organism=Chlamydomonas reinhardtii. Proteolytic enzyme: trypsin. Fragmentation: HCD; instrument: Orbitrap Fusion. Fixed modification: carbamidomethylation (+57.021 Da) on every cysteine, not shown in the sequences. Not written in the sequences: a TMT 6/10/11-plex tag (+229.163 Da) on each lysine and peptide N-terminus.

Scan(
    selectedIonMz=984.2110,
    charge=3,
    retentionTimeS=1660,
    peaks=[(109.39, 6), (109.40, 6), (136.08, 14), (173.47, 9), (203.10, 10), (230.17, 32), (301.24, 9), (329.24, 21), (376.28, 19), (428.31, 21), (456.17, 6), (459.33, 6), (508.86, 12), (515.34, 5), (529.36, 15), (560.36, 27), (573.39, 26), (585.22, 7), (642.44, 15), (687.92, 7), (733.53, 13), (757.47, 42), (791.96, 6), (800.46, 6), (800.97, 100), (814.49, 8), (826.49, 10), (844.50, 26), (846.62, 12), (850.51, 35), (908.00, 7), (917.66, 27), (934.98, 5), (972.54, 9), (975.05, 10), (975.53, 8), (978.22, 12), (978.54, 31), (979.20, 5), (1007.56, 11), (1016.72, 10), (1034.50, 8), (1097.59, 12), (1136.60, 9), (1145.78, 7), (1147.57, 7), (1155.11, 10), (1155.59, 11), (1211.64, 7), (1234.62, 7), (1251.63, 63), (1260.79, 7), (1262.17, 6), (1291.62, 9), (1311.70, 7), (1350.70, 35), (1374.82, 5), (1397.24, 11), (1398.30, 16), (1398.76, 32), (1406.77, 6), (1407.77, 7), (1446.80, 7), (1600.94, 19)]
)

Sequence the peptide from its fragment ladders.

In neutral form, the 3+ precursor at m/z 984.2110 has a mass of 2949.611 Da.

The y series goes from the C-terminus, and its starting value is water plus a proton (19.018):
y1 376.28: +357.26 = K(+229.16)
y2 733.53: +357.25 = K(+229.16)
y3 846.62: +113.09 = L/I
y4 917.66: +71.04 = A
y5 1016.72: +99.06 = V
y7 1260.79: +244.07 = a mass that would fit D + E, or M(+15.99) + P
y8 1374.82: +114.03 = N
Last y ion to MH+: 1575.80 = a stretch of undetermined residues

b series, N-terminal residue first, counted from a proton (1.007):
b1 329.24: +328.23 = V with the terminal +229.16
b2 428.31: +99.07 = V
b3 529.36: +101.05 = T
b4 642.44: +113.08 = L/I
b5 757.47: +115.03 = D
b6 844.50: +87.03 = S
b7 1007.56: +163.06 = Y
b8 1136.60: +129.04 = E
b9 1251.63: +115.03 = D
b10 1350.70: +99.07 = V

From b 1350.70, y 1374.82 and the neutral mass: 226.11 = a mass that would fit E + P

Putting the steps together: VVTLDSYEDV[gap 226.11]N[gap 244.07]VALKK. This is not a full sequence. L is written for L/I.

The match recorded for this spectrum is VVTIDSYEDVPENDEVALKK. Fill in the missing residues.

Gap 226.11 -> PE (226.095)
Gap 244.07 -> DE (244.070)
Calculated mass 2949.616 Da; observed 2949.611 Da.

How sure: 99%
Interpreted peaks:
376.28: y1 +K
733.53: y2 +K
846.62: y3 +L
917.66: y4 +A
459.33: y4²⁺
1016.72: y5 +V
508.86: y5²⁺
1145.78: y6 +E
573.39: y6²⁺
1260.79: y7 +D
1374.82: y8 +N
687.92: y8²⁺
1600.94: y10 +PE
800.97: y10²⁺
850.51: y11²⁺ +V
972.54: y13²⁺ +ED
1097.59: y15²⁺ +SY
1155.11: y16²⁺ +D
1211.64: y17²⁺ +I
1262.17: y18²⁺ +T
1311.70: y19²⁺ +V
329.24: b1 +V
428.31: b2 +V
529.36: b3 +T
642.44: b4 +I
757.47: b5 +D
844.50: b6 +S
1007.56: b7 +Y
1136.60: b8 +E
1251.63: b9 +D
1350.70: b10 +V
791.96: y10-H2O²⁺
826.49: b6-H2O
301.24: a1
978.22: p-H2O³⁺
978.54: p-NH3³⁺
456.17: internal PEND
585.22: internal PENDE
136.08: imm Y
230.17: intact tag